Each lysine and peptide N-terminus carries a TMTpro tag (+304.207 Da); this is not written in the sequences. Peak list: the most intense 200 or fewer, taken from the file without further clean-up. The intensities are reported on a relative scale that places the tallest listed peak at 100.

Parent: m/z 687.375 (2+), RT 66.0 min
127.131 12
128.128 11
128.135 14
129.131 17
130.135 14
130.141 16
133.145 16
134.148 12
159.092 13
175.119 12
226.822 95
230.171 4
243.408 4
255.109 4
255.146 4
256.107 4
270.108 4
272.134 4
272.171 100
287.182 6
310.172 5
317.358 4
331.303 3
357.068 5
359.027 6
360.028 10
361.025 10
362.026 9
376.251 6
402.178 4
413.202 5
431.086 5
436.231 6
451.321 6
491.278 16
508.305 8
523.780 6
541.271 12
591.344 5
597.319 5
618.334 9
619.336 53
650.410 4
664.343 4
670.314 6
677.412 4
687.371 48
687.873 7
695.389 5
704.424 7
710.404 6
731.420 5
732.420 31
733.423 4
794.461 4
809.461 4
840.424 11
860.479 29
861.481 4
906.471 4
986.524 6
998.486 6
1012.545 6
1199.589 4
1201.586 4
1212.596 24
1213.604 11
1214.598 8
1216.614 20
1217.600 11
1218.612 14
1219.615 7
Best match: YEIVEFNR
Certainty: 0.90
Modified residues: only the fixed ones
Molecular formula: C57[13C]7H97N13[15N]2O18
Monoisotopic mass: 1372.7312 Da
Share of listed intensity explained: 24%
Bond coverage: 5 of 7
Source protein: Capsular polysaccharide synthesis enzyme Cap5F (capF, Q6MME1)
Position in protein: 26-33
Species: Bdellovibrio bacteriovorus
Fragment matches: {"127.131": "reporter", "128.128": "reporter", "128.135": "reporter", "129.131": "reporter", "130.135": "reporter", "130.141": "reporter", "133.145": "reporter", "134.148": "reporter", "175.119": "y1", "272.134": "y2-NH3", "436.231": "y3", "597.319": "b2", "664.343": "y5", "687.371": "parent 2+", "687.873": "parent 2+ isotope", "710.404": "b3", "906.471": "y7"}

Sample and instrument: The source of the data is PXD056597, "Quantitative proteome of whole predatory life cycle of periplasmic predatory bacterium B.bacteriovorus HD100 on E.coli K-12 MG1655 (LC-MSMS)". Organism(s): Bdellovibrio bacteriovorus HD100. Experimental condition: strain: HD100 and K-12 MG1655; material: cell pellet; genotype: wild type; medium: Ca/HEPES buffer. For digestion, trypsin was used. What were the spectra measured on? Orbitrap Fusion Lumos.